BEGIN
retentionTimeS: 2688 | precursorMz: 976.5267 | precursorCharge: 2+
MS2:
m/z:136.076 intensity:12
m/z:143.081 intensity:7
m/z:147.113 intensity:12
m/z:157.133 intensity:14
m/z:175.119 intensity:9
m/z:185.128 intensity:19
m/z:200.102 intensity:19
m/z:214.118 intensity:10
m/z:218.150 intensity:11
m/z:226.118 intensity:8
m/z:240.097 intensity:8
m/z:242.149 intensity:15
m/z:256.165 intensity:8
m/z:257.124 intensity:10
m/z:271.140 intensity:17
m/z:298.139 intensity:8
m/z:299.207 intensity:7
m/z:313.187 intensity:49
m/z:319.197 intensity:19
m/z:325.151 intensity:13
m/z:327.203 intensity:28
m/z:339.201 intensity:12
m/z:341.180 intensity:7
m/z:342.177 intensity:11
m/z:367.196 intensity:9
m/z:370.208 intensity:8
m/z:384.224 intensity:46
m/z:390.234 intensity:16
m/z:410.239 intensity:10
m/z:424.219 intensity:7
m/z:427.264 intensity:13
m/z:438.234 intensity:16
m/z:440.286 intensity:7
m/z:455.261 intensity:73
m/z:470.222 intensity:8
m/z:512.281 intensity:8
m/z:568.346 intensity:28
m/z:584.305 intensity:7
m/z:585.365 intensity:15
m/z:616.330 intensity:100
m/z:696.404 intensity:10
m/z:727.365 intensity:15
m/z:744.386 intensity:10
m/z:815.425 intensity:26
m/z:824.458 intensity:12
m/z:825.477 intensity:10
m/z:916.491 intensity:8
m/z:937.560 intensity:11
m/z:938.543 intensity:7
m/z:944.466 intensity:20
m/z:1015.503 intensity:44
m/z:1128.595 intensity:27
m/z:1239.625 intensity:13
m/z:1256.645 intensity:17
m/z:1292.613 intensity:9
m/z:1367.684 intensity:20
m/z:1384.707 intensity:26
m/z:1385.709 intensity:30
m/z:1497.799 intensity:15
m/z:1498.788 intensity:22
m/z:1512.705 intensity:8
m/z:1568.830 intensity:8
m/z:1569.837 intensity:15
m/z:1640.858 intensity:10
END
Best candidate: ALQAAIQQLAEAQPEATAK
Match confidence: very high, 99%
Formula: C84H142N24O29
Bonds covered: 16 of 18
Observed mass: 1951.039 Da
Residues whose order the peaks leave open: A1-L2, P14-E15
Fragment ions: 616.330 is y6; 455.261 is b5; 313.187 is b3; 384.224 is b4; 1015.503 is y10; 1385.709 is y13 isotope; 568.346 is b6; 1128.595 is y11; 815.425 is y8; 1384.707 is y13; 1367.684 is y13-17; 944.466 is y9; 200.102 is internal QA; 319.197 is y3; 185.128 is b2; 271.140 is internal QAA; 1256.645 is y12; 390.234 is y4; 438.234 is b5-17; 727.365 is y7-17; 242.149 is internal LQ; 1497.799 is y14; 1569.837 is y15 isotope; 157.133 is a2; 1239.625 is y12-17; 427.264 is a5; 147.113 is y1; 824.458 is b8; 218.150 is y2; 744.386 is y7; 257.124 is internal QQ; 696.404 is b7; 367.196 is b4-17; 298.139 is internal PEA; 1568.830 is y15; 370.208 is internal IQQ; 226.118 is internal QP; 470.222 is internal PEATA; 256.165 is internal AAI; 143.081 is internal AA

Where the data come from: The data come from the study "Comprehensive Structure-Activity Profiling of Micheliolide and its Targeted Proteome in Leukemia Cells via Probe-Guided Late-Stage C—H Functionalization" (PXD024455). Sample organism: Homo sapiens. The peptides result from digestion with trypsin. The instrument in this experiment was Q Exactive Plus; ions were fragmented by HCD.